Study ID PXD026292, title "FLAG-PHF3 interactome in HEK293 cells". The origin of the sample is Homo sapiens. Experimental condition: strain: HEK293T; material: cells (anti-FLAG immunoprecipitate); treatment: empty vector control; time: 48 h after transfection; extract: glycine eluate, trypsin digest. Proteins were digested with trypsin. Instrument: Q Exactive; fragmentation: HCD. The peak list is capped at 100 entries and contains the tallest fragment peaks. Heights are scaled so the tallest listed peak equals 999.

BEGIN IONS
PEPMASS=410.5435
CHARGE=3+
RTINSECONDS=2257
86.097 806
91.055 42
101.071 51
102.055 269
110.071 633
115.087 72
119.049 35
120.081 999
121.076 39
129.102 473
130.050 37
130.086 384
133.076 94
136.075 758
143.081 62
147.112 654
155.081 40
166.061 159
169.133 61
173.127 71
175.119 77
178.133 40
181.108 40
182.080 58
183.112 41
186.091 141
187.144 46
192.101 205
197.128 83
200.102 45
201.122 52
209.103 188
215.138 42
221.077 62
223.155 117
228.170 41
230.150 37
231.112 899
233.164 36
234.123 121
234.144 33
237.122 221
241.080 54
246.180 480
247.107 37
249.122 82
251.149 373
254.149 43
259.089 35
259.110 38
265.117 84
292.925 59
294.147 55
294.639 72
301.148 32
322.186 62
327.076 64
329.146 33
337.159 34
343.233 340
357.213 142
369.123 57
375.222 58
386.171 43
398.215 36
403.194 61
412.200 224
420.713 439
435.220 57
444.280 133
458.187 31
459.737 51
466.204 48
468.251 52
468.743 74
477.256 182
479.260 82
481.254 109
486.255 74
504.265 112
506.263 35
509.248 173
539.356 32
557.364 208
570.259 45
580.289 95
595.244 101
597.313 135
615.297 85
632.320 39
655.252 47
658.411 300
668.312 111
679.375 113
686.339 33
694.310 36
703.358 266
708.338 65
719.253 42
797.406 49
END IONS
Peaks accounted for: 147.112 is y1 +K; 246.180 is y2 +V; 375.222 is y3 +E; 504.265 is y4 +E; 632.320 is y5 +Q; 703.358 is y6 +A; 420.713 is y7^2 +H; 477.256 is y8^2 +L; 129.102 is y1-H2O; 130.086 is y1-NH3; 228.170 is y2-H2O; 357.213 is y3-H2O; 486.255 is y4-H2O; 615.297 is y5-NH3; 686.339 is y6-NH3; 412.200 is y7-NH3^2; 468.251 is y8-H2O^2; 468.743 is y8-NH3^2; 259.110 is b2-H2O; 509.248 is b4-H2O; 580.289 is b5-H2O; 708.338 is b6-H2O; 102.055 is a1; 249.122 is a2; 181.108 is internal HA-CO; 200.102 is internal AQ; 209.103 is internal HA; 223.155 is internal LH-CO; 241.080 is internal EE-H2O; 251.149 is internal LH; 259.089 is internal EE; 322.186 is internal LHA; 329.146 is internal AQE; 337.159 is internal HAQ; 398.215 is internal FLH; 458.187 is internal AQEE; 466.204 is internal HAQE; 86.097 is imm L/I; 101.071 is imm Q; 110.071 is imm H; 120.081 is imm F
Possible peptides:
#1 EFLHAQEEVK 0.99
Calculated monoisotopic mass: 1228.6088 Da | Precursor mass error: -0.1 ppm | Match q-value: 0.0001 | Protein: 26S proteasome regulatory subunit 6B (PSMC4, P43686) | Position in protein: 71-80 | Precursor neutral mass: 1228.609 Da | Residues whose order the peaks leave open: E1-F2